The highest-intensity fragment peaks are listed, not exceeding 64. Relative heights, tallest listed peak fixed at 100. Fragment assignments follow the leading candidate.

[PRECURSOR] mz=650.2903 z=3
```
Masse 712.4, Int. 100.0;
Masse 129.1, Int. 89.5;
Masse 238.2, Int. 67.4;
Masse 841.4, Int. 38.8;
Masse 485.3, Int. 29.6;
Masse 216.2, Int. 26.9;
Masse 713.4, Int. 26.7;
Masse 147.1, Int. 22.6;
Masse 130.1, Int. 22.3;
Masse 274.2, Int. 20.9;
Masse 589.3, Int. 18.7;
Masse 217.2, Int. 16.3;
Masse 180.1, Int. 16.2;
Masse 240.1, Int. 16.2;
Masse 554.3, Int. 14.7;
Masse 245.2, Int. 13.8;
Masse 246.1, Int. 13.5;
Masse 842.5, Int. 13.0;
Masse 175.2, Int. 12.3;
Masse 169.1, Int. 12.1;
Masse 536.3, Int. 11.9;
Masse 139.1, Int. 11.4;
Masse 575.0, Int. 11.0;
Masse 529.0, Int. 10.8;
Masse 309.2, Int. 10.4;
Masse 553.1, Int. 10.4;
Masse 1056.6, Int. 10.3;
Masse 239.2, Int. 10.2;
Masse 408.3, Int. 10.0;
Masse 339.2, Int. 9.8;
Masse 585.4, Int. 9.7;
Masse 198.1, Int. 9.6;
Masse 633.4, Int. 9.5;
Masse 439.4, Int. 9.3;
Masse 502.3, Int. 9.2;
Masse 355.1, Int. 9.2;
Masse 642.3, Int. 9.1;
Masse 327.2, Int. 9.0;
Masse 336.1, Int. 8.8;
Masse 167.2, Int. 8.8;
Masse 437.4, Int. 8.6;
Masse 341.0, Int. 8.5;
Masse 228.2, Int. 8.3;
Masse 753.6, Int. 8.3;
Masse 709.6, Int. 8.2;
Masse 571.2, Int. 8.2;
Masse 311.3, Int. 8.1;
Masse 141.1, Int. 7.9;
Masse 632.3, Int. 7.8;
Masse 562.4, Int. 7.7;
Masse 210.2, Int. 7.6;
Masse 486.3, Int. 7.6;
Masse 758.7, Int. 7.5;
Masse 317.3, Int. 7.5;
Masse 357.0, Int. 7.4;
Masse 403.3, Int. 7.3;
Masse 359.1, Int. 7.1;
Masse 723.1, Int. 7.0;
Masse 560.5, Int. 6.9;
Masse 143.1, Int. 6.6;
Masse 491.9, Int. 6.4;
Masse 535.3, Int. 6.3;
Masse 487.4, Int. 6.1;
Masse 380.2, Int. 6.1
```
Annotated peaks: 147.1 y1 | 317.3 y3 | 575.0 y11++ | 439.4 y12+++ | 336.1 b3 | 585.4 b11++ | 129.1 y1-H2O | 228.2 y2-H2O | 554.3 y6-H3PO4 | 723.1 y14-H3PO4++ | 758.7 y15-H3PO4++ | 167.2 b2-H3PO4 | 238.2 b3-H3PO4 | 309.2 b4-H3PO4 | 408.3 b5-H3PO4 | 485.3 y5 or b9++ | 536.3 b6-H3PO4 or b11-H3PO4++
Hits:
- S(ph)PAAVKS(ph)PAEAKS(ph)PAAVK (confidence 99%)
Backbone bonds with an ion: 6 of 17 | Organism: Mus musculus | Observed mass: 1947.849 Da | Residues the ladder does not order: S1-A3, A4-K6, P8-A11, K12-A15, A16-V17

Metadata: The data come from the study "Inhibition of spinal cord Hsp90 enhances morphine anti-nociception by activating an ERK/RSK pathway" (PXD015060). The specimen is from Mus musculus. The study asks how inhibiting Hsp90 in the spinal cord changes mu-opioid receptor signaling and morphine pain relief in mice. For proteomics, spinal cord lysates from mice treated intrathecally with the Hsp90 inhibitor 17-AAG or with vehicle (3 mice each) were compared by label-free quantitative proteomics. Instrument | Orbitrap Fusion Lumos. Fragments were measured at unit resolution, so match them within 0.5 m/z.